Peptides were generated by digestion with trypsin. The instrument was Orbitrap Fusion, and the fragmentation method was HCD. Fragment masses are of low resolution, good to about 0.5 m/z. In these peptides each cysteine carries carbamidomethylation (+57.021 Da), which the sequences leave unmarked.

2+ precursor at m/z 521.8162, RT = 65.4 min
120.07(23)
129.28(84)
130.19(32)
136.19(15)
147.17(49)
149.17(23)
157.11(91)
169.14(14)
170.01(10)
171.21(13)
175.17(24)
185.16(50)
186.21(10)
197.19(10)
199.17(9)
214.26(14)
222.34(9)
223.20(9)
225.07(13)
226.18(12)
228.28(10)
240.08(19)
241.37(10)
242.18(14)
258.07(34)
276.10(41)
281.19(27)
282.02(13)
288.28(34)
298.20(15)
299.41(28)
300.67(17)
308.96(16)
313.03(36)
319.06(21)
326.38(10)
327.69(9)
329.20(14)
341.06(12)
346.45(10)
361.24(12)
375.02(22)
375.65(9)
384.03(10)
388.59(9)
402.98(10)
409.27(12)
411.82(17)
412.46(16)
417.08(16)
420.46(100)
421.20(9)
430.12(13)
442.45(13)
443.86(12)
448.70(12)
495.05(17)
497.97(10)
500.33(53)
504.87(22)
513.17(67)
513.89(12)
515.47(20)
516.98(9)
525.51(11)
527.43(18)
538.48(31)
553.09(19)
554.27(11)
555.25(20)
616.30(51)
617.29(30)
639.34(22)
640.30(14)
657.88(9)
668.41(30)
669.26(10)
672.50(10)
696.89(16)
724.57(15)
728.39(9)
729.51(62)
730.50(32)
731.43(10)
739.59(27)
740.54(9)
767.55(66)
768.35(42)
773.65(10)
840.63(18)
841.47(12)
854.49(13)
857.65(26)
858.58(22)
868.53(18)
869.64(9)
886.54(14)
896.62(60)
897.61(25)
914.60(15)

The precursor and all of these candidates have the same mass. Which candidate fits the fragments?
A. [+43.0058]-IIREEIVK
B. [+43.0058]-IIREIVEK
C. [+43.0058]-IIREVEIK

Option B: [+43.0058]-IIREIVEK. How many b and y ions match? 10 for A, 15 for B and 11 for C.

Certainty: probable
Annotation: b1 = 157.11; a1 or y1-H2O = 129.28; precursor-H2O^2 = 513.17; b6 = 767.55; b7 = 896.62; y1 = 147.17; b6 13C = 768.35; y2 = 276.10; b5 = 668.41; b7 13C = 897.61; b4 = 555.25; y7 = 886.54; a2 = 242.18; b3-NH3 = 409.27; y6 = 773.65; b5 13C = 669.26